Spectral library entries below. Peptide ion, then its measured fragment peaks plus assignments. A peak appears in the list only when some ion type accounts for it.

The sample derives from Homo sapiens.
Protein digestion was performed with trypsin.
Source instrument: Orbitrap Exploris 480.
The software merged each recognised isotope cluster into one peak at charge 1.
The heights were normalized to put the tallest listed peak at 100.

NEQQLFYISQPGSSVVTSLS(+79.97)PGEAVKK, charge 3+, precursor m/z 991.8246
216.098 54 a2+
226.082 21 b2-H2O+
242.114 12 int. PGS
244.093 58 b2+
249.160 19 int. YI-CO
257.124 42 int. QQ
275.208 26 y2+
277.154 18 int. YI
283.144 18 int. FY-CO
311.138 42 int. FY
354.141 12 b3-H2O+
355.124 15 b3-NH3+
372.151 76 b3+
424.223 28 int. LFY
428.214 11 int. PGSSV
445.313 25 y4+
483.183 19 b4-NH3+
500.210 63 b4+
527.284 16 int. PGSSVV
552.283 12 int. QLFY
596.267 24 b5-NH3+
613.294 57 b5+
728.430 100 y7+
743.336 21 b6-NH3+
760.363 28 b6+
797.454 15 y8-H3PO4+
812.949 55 y17-H3PO4++
861.937 73 y17++
895.429 27 y8+
906.397 12 b7-NH3+
910.542 13 y9-H3PO4+
917.460 16 y18-NH3++
920.494 13 y19-H3PO4++
920.997 19 y19-H3PO4++ iso1
923.424 23 b7+
969.483 33 y19++
997.572 14 y10-H3PO4+
1008.517 14 y9+
1026.024 22 y20++
1036.508 14 b8+
1058.571 19 y21-H3PO4++
1095.543 19 y10+
1098.617 39 y11-H3PO4+
1107.555 33 y21++
1132.104 20 y22-H3PO4++
1181.090 33 y22++
1196.594 38 y11+
1197.679 26 y12-H3PO4+
1237.633 14 y23++
1295.660 29 y12+
1624.891 69 y17-H3PO4+
1722.868 74 y17+
Est. probability: 99%